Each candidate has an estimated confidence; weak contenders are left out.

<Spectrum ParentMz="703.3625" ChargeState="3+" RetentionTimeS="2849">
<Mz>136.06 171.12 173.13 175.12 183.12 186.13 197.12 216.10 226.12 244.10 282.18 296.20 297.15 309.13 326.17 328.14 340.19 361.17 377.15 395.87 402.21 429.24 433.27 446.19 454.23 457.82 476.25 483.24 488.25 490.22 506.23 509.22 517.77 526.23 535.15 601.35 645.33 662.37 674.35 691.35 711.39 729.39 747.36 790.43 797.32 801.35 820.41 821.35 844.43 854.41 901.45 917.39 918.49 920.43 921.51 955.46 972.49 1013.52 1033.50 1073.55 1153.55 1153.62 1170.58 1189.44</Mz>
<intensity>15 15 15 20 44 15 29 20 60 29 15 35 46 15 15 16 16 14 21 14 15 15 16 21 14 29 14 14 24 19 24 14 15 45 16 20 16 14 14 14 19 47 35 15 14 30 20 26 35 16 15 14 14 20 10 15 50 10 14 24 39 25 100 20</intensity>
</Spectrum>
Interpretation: VTLVPQGQDPTQDQLNQAR
Match confidence: high, 90%
Calculated monoisotopic mass: 2107.0658 Da; Matched intensity: 33%; Backbone bonds with an ion: 7 of 18; Protein match: Protein translocase subunit SecD (secD, Q8NPZ9); Location: 63-81
Peak identities:
173.13: a(2)
175.12: y(1)
183.12: b(2)-H2O
296.20: b(3)-H2O
526.23: internal PQGQD
601.35: y(5)
729.39: y(6)
844.43: y(7)
955.46: y(8)-NH3
972.49: y(8)
1073.55: y(9)
1153.55: y(10)-NH3
1170.58: y(10)

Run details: Species: Corynebacterium glutamicum ATCC 13032. The sample: strain: ATCC 13032; genotype: wild type; material: cells; medium: glucose minimal medium; time: late exponential phase; treatment: regular iron; dose: 36 µM iron. Digestion of the proteins employed trypsin. Mass spectrometer: TripleTOF 6600.